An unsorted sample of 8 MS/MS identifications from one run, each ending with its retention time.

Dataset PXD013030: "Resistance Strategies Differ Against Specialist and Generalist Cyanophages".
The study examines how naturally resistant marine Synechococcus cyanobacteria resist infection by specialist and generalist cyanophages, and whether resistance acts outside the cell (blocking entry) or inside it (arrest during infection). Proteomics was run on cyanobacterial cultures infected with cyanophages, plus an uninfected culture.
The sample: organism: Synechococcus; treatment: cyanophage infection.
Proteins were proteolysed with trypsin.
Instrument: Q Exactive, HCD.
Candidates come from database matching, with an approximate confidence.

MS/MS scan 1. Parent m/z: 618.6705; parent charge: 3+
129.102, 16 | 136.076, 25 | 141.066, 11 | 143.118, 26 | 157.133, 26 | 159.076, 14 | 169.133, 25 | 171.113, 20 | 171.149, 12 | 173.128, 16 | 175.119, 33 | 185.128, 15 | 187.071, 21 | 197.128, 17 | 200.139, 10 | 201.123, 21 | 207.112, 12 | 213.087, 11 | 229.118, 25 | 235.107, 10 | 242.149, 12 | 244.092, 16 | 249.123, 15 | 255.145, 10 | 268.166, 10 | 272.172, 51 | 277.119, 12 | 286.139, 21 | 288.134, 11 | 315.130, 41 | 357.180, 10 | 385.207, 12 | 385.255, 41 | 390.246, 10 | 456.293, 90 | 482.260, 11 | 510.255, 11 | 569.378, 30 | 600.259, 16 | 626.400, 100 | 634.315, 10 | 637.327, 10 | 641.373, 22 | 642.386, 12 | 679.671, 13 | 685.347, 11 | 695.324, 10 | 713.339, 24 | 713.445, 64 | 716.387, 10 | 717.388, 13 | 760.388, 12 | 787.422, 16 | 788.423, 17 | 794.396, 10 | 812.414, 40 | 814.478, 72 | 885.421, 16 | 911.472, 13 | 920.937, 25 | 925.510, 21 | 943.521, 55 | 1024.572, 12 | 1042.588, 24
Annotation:
175.12  y1 +R
272.17  y2 +P
385.26  y3 +L
456.29  y4 +A
569.38  y5 +L
626.40  y6 +G
814.48  y8 +TS
943.52  y9 +E
1042.59  y10 +V
187.07  b2 +AD
315.13  b3 +Q
600.26  b6 +LDG
713.34  b7 +I
812.41  b8 +V
255.15  y2-NH3
925.51  y9-H2O
1024.57  y10-H2O
794.40  b8-H2O
159.08  a2
685.35  a7
143.12  GI-CO internal
157.13  LA-CO internal
171.11  GI internal
185.13  LA internal
201.12  LD-CO internal
229.12  LD internal
242.15  QL internal
244.09  DQ internal
286.14  LDG internal
385.21  DGIV internal
Likeliest peptide: ADQLDGIVVETSGLALPR (confidence 99%)
RT (min): 194.4

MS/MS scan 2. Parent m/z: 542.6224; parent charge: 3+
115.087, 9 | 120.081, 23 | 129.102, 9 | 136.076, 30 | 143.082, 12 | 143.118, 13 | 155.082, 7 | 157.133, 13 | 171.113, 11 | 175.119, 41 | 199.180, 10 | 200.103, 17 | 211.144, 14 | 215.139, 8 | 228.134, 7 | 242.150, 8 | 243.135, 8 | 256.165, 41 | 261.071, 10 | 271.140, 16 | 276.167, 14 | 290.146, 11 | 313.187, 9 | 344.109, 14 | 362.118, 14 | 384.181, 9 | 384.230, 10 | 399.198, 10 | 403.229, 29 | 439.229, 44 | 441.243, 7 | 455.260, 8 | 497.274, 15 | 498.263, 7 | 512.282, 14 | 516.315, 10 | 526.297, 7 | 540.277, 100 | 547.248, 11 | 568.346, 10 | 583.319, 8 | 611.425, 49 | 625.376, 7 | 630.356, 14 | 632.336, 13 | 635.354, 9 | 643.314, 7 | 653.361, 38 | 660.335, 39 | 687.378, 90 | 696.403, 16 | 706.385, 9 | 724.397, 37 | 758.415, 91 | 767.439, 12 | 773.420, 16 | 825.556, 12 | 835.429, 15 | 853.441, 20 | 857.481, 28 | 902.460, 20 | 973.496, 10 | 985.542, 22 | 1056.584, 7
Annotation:
175.12  y1 +R
276.17  y2 +T
439.23  y3 +Y
540.28  y4 +T
653.36  y5 +L
724.40  y6 +A
853.44  y7 +E
211.14  b2 +LP
497.27  b5 +TNA
660.34  b6 +Y
773.42  b7 +I
902.46  b8 +E
973.50  b9 +A
635.35  y5-H2O
706.39  y6-H2O
835.43  y7-H2O
643.31  b6-NH3
632.34  a6
547.25  PTNAY internal
136.08  Y immonium
Likeliest peptide: LPTNAYIEALTYTR (confidence 99%)
RT (min): 184.2

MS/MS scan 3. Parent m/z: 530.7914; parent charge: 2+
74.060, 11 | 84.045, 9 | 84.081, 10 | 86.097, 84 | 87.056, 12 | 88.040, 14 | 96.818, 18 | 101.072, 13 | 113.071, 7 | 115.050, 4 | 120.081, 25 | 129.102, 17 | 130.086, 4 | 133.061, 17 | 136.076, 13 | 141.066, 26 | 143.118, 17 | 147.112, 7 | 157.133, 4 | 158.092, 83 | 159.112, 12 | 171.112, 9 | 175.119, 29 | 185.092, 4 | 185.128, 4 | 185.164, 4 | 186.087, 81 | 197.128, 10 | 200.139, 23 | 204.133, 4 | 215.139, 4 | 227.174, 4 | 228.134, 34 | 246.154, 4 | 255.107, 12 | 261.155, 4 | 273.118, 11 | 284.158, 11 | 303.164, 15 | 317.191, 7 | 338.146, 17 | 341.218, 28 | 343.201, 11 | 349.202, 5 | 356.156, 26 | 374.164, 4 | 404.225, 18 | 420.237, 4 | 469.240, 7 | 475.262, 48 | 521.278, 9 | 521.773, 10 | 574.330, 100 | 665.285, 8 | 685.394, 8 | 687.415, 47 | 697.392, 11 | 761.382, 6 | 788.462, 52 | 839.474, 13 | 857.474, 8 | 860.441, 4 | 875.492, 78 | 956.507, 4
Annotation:
175.12  y1 +R
246.15  y2 +A
317.19  y3 +A
404.23  y4 +S
475.26  y5 +A
574.33  y6 +V
687.42  y7 +I
788.46  y8 +T
875.49  y9 +S
186.09  b2 +NA
273.12  b3 +S
374.16  b4 +T
255.11  b3-H2O
356.16  b4-H2O
469.24  b5-H2O
87.06  a1
158.09  a2
143.12  VA-CO internal
171.11  VA internal
197.13  TI-H2O internal
215.14  TI internal
74.06  T immonium
86.10  L/I immonium
Likeliest peptide: NASTIVASAAR (confidence 99%)
RT (min): 67.9

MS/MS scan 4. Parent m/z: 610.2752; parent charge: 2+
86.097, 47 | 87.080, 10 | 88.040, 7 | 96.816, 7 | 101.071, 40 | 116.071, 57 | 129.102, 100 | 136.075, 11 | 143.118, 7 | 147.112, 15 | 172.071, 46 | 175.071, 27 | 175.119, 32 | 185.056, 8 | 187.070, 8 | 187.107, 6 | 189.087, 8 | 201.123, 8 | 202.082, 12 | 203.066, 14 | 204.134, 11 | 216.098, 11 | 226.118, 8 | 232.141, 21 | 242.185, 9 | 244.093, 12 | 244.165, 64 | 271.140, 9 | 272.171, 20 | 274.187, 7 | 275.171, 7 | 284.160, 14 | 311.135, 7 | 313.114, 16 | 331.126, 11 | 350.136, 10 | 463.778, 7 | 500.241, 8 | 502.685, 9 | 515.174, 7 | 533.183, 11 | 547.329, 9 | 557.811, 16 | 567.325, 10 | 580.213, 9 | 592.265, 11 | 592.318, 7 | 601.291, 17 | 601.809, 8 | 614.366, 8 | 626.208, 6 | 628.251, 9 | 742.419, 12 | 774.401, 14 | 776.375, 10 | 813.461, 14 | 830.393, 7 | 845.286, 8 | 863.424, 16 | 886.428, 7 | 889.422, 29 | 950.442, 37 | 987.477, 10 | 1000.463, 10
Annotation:
116.07  y1 +P
244.17  y2 +K
774.40  y7
889.42  y8 +D
203.07  b2 +DS
331.13  b3 +Q
533.18  b5 +DS
1000.46  y9-NH3
500.24  y9-H2O++
185.06  b2-H2O
313.11  b3-H2O
515.17  b5-H2O
845.29  b8-H2O
88.04  a1
175.07  a2
86.10  L/I immonium
101.07  Q immonium
Likeliest peptide: DSQDSDNTIKP (confidence 99%)
RT (min): 54.0

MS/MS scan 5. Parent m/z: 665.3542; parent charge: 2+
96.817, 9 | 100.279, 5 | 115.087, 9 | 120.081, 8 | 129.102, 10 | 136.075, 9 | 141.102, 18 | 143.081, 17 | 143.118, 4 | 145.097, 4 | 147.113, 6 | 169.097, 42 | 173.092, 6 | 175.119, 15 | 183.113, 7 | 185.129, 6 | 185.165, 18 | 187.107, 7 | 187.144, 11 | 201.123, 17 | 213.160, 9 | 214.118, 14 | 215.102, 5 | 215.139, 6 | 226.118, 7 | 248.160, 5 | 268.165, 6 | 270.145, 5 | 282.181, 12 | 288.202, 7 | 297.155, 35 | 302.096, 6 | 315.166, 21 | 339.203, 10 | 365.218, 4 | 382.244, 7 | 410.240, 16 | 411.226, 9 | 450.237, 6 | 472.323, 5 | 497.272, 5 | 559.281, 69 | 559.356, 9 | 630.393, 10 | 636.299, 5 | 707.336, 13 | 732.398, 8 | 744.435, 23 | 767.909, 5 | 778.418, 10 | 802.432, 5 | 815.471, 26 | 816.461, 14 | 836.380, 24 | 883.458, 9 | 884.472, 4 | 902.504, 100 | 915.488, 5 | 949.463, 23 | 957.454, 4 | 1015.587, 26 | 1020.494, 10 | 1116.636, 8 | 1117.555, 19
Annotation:
147.11  y1 +K
248.16  y2 +T
450.24  y4 +AM
636.30  y6 +AD
707.34  y7 +A
836.38  y8 +E
949.46  y9 +I
1020.49  y10 +A
1117.56  y11 +P
559.28  y11++
213.16  b2 +LV
129.10  y1-H2O
185.17  a2
268.17  VPA internal
282.18  PAI internal
411.23  PAIE internal
Likeliest peptide: LVPAIEAADAMTK (confidence 99%)
RT (min): 143.8

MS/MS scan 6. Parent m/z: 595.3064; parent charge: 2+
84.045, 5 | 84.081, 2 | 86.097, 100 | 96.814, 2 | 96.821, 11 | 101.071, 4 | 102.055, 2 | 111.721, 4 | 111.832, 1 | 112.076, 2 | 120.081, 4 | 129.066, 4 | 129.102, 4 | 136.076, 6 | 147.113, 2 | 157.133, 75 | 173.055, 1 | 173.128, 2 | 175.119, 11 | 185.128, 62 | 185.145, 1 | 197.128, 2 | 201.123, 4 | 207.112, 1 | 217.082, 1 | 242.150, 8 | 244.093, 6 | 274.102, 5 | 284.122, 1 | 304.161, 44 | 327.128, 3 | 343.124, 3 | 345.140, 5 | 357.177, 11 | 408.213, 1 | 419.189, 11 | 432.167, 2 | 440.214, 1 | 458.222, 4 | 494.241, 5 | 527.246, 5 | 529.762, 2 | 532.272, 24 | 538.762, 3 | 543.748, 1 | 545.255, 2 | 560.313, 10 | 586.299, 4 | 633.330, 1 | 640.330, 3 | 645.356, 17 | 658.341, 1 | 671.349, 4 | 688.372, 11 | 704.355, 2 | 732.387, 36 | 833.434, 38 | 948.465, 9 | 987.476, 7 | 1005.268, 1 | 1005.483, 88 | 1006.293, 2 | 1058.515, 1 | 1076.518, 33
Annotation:
175.12  y1 +R
304.16  y2 +E
419.19  y3 +D
532.27  y4 +L
645.36  y5 +I
732.39  y6 +S
833.43  y7 +T
948.47  y8 +D
1005.48  y9 +G
1076.52  y10 +A
538.76  y10++
185.13  b2 +LA
242.15  b3 +G
357.18  b4 +D
458.22  b5 +T
545.26  b6 +S
658.34  b7 +I
408.21  y7-H2O++
987.48  y9-H2O
494.24  y9-H2O++
1058.52  y10-H2O
529.76  y10-H2O++
440.21  b5-H2O
527.25  b6-H2O
640.33  b7-H2O
157.13  a2
586.30  parent-H2O++
101.07  AG-CO internal
129.07  AG internal
173.06  GD internal
173.13  SI-CO internal
201.12  SI internal
217.08  DT internal
244.09  AGD internal
274.10  GDT internal
345.14  AGDT internal
84.05  E-H2O immonium
86.10  L/I immonium
102.06  E immonium
Likeliest peptide: LAGDTSILDER (confidence 99%)
RT (min): 103.0

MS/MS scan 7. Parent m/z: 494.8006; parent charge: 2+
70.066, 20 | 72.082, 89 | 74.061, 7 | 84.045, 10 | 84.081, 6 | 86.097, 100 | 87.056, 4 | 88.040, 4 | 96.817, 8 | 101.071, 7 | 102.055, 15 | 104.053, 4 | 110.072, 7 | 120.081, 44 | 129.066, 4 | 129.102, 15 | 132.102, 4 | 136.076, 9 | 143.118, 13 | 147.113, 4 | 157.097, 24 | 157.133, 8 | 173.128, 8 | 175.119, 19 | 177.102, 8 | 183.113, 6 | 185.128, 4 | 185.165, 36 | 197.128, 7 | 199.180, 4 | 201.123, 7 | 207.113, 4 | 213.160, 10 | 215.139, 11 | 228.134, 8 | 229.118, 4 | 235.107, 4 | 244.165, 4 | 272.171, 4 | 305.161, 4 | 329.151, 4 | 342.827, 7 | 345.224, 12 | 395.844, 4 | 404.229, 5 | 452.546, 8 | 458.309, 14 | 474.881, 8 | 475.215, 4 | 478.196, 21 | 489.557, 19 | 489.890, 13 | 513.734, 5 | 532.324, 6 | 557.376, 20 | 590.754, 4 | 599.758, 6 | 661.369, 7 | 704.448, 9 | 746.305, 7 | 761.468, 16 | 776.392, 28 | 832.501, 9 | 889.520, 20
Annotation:
175.12  y1 +R
345.22  y3 +GI
458.31  y4 +I
557.38  y5 +V
704.45  y6 +F
761.47  y7 +G
832.50  y8 +A
889.52  y9 +G
157.10  b2 +VG
228.13  b3 +A
129.10  a2
101.07  GA-CO internal
129.07  GA internal
185.17  VI-CO internal
213.16  VI internal
72.08  V immonium
86.10  L/I immonium
120.08  F immonium
Likeliest peptide: VGAGFVIGIR (confidence 99%)
RT (min): 145.0

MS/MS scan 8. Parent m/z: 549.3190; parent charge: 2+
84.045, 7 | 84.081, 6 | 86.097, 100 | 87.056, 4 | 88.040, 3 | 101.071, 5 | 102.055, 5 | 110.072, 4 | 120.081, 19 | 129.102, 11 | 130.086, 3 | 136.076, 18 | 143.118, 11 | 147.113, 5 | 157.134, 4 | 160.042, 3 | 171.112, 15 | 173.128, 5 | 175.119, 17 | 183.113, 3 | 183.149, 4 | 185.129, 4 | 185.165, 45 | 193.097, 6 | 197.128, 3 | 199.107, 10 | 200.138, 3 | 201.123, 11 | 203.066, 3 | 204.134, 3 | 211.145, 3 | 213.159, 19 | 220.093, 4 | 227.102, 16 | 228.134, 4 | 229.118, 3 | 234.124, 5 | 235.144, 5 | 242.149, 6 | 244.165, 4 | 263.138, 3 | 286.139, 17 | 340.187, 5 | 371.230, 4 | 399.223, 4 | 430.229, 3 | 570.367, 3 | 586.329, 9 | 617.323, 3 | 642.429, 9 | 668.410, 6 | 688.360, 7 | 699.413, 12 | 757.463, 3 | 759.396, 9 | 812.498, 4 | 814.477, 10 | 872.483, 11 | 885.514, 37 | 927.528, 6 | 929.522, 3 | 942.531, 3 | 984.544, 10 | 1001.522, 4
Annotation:
220.09  y2 +NS
430.23  y4 +PL
586.33  y5 +R
699.41  y6 +L
812.50  y7 +L
927.53  y8 +D
984.54  y9 +G
171.11  b2 +LG
286.14  b3 +D
399.22  b4 +L
668.41  b6 +LR
88.04  y1-H2O
203.07  y2-NH3
143.12  a2
371.23  a4
86.10  L/I immonium
87.06  N immonium
Likeliest peptide: LGDLLRPLNS (confidence 99%)
RT (min): 135.2